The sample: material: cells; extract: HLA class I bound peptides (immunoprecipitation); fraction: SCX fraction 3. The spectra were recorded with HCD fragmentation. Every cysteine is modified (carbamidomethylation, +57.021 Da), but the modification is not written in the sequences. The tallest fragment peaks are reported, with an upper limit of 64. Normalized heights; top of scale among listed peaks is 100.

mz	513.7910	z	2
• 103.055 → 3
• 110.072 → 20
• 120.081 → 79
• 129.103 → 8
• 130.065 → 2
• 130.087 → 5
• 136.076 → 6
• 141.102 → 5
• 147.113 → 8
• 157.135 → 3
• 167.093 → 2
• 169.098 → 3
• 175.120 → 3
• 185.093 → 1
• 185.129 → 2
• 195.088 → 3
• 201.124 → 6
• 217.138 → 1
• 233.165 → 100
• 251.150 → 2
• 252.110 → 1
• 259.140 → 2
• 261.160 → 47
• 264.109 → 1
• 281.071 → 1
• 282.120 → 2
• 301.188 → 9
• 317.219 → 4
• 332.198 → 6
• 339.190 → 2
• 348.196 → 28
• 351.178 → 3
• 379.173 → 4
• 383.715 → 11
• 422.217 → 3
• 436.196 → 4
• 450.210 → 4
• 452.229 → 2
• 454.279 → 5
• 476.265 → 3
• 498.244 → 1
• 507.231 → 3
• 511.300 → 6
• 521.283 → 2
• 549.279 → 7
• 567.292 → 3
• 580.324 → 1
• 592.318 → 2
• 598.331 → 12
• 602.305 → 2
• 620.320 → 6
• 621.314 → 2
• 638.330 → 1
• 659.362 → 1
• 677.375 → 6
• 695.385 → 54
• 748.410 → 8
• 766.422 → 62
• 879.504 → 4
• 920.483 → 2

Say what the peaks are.
147.11 y1 +K | 317.22 y3 +GL | 454.28 y4 +H | 511.30 y5 +G | 598.33 y6 +S | 695.39 y7 +P | 348.20 y7^2 | 766.42 y8 +A | 383.72 y8^2 | 879.50 y9 +I | 261.16 b2 +FI | 332.20 b3 +A | 129.10 y1-H2O | 130.09 y1-NH3 | 580.32 y6-H2O | 677.38 y7-H2O | 339.19 y7-H2O^2 | 748.41 y8-H2O | 233.17 a2 | 141.10 int. AP-CO | 157.14 int. IA-CO | 167.09 int. GH-CO | 169.10 int. AP | 185.09 int. PS | 185.13 int. IA | 195.09 int. GH | 252.11 int. GHG | 264.11 int. SGH-H2O | 282.12 int. SGH | 379.17 int. PSGH | 436.20 int. PSGHG | 549.28 int. PSGHGL | 110.07 imm(H) | 120.08 imm(F)

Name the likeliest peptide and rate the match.
FIAPSGHGLK
Match confidence: secure